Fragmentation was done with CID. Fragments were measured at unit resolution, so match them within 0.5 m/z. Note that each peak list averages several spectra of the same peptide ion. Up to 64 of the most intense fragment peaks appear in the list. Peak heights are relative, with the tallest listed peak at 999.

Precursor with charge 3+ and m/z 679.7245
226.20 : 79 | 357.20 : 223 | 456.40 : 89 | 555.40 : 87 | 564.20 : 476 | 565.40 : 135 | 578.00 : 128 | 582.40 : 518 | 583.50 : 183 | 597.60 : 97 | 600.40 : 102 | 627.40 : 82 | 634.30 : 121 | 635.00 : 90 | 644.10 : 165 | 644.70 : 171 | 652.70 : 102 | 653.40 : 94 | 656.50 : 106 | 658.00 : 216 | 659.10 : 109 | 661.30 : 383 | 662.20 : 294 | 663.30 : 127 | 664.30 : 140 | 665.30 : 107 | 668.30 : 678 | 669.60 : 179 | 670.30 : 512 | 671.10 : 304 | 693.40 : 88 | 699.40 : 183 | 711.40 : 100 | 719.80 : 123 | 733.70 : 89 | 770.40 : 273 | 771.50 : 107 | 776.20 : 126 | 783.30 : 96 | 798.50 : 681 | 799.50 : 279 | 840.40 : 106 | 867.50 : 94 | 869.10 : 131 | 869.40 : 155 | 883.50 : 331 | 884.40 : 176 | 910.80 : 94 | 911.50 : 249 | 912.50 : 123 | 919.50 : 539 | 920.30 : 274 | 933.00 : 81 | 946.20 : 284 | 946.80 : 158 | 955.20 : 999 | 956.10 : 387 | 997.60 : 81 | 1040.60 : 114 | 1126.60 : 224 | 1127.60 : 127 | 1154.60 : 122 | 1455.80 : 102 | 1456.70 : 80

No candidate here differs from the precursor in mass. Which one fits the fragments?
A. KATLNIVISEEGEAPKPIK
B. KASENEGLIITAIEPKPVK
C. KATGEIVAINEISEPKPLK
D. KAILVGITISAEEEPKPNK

C fits best.

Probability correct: 0.99
Explained peaks:
  357.20 y3
  456.40 y8++
  564.20 b11++
  578.00 y10++
  582.40 y5
  583.50 y5 isotope
  600.40 b6
  634.30 y11++
  670.30 y12++
  693.40 y6-H2O
  699.40 b7
  711.40 y6
  770.40 b8
  771.50 b8 isotope
  776.20 y14++
  798.50 y7
  799.50 y7 isotope
  840.40 y15++
  869.40 y16++
  883.50 b9
  884.40 b9 isotope
  911.50 y8
  912.50 y8 isotope
  919.50 y17++
  946.20 b18++ or y18-H2O++
  955.20 y18++
  997.60 b10
  1040.60 y9
  1126.60 b11
  1127.60 b11 isotope
  1154.60 y10
  1455.80 b14
  1456.70 b14 isotope